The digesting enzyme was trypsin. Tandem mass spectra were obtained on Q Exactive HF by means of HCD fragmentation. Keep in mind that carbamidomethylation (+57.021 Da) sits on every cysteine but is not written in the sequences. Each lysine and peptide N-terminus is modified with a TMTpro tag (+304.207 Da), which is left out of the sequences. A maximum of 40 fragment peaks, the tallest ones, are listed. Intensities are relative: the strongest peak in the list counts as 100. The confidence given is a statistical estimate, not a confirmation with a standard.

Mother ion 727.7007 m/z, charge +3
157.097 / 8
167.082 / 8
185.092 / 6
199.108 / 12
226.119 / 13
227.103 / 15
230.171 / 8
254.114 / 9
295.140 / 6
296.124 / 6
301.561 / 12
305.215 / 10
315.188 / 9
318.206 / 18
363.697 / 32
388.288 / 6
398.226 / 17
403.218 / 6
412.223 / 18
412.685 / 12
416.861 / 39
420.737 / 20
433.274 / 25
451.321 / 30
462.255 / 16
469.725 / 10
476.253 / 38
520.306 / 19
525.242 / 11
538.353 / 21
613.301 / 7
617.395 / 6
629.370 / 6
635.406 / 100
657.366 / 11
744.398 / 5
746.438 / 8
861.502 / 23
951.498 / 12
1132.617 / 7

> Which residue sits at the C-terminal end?
Lysine, K.

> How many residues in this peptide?
Its length is 14 residues.

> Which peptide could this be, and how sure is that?
#1 QSHS(ph)PQPSSPEPSK 99%

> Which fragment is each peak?
int. PS-CO = 157.097; int. PS-H2O = 167.082; int. PS = 185.092; int. PE-CO = 199.108; int. PQ = 226.119; int. PE = 227.103; whole tag = 305.215; y3^2 = 318.206; b4-H3PO4^2 = 363.697; b5-H3PO4^2 = 412.223; b4^2 = 412.685; b1 = 433.274; y1 = 451.321; b6-H3PO4^2 = 476.253; b2 = 520.306; b6^2 = 525.242; y2 = 538.353; y3-H2O = 617.395; a3 = 629.370; y3 = 635.406; b3 = 657.366; y4-H2O = 746.438; y5 = 861.502; b6-H3PO4 = 951.498; y8 = 1132.617

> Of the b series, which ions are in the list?
b1, b2, b3, b4 and b6.

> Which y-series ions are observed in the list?
y1, y2, y3, y5 and y8.